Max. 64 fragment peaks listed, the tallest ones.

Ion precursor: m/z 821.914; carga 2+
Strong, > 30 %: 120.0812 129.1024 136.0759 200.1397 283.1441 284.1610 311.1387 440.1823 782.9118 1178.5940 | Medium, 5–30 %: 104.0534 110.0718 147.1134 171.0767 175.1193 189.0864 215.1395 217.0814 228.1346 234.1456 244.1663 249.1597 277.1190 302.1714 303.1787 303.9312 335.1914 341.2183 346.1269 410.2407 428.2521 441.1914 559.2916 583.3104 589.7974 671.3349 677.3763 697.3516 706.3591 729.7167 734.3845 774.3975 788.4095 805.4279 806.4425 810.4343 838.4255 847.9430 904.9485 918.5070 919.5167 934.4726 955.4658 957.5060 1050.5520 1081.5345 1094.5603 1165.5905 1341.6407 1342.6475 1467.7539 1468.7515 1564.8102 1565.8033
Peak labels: 147.11 is y1+; 244.17 is y2+; 428.25 is y4+; 559.29 is y5+; 706.36 is y6+; 934.47 is y8+; 1081.53 is y9+; 1178.59 is y10+; 589.80 is y10++; 1341.64 is y11+; 671.33 is y11++; 189.09 is b2+; 302.17 is b3+; 129.10 is y1-H2O+; 410.24 is y4-H2O+; 171.08 is b2-H2O+; 284.16 is b3-H2O+; 104.05 is immonium M; 120.08 is immonium F; 136.08 is immonium Y; 1342.65 is y11+ M+1
Interpretation: TSIYPFLDFMPSPK
Certainty: 98%
Mods: none
Calculated monoisotopic mass: 1641.8113 Da
Share of listed intensity explained: 38%
Cleavages seen: 10 of 13
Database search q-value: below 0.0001
From protein: Biotinidase (Btd, Q8CIF4)
Location: 100-113
Precursor neutral mass: 1641.813 Da
Likely interfering peptide: YFEITDEPPYIHFLNTFTSK, 3+, precursor 821.40. Ions: 234.15 is y2+; 311.14 is b2+; 335.19 is y3+; 440.18 is b3+; 583.31 is y5+; 697.35 is y6+; 810.43 is y7+; 957.51 is y8+; 1094.56 is y9+; 1564.81 is y13+

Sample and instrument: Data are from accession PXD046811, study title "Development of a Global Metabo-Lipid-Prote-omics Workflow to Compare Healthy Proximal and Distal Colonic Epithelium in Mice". Source species: Mus musculus. Sample details: genotype: wild type; health: healthy. Peptides were produced with trypsin as the protease. Spectra were acquired by HCD fragmentation; the instrument was Q Exactive HF-X.